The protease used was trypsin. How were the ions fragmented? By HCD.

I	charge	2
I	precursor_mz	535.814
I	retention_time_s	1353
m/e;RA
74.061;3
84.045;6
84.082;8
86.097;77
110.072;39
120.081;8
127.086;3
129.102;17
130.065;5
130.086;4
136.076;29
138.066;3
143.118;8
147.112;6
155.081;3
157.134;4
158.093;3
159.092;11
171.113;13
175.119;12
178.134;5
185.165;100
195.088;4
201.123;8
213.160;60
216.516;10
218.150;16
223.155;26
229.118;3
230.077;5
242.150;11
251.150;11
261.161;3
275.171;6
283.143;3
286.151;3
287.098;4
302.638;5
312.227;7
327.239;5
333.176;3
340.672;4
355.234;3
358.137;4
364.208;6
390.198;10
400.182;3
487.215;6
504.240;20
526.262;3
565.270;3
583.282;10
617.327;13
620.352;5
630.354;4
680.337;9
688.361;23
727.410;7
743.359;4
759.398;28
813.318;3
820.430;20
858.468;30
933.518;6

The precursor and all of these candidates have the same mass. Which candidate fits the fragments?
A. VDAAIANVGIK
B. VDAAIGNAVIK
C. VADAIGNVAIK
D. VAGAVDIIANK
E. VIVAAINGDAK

Which one? E, VIVAAINGDAK. Matched b and y ions: 1 for A, 1 for B, 2 for C, 3 for D and 11 for E.

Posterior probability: 99%
Fragment annotation:
immonium K-17	84.082
immonium L/I	86.097
y1-18	129.102
y1-17	130.086
int(VA-28)	143.118
y1	147.112
int(VA)	171.113
a2	185.165
y2-17	201.123
b2	213.160
y2	218.150
int(VAA)	242.150
int(NGD)	287.098
b3	312.227
y3	333.176
int(IVAA)	355.234
int(NGDA)	358.137
y4	390.198
int(INGD)	400.182
y5-17	487.215
y5	504.240
y6	617.327
y7	688.361
y8	759.398
y9	858.468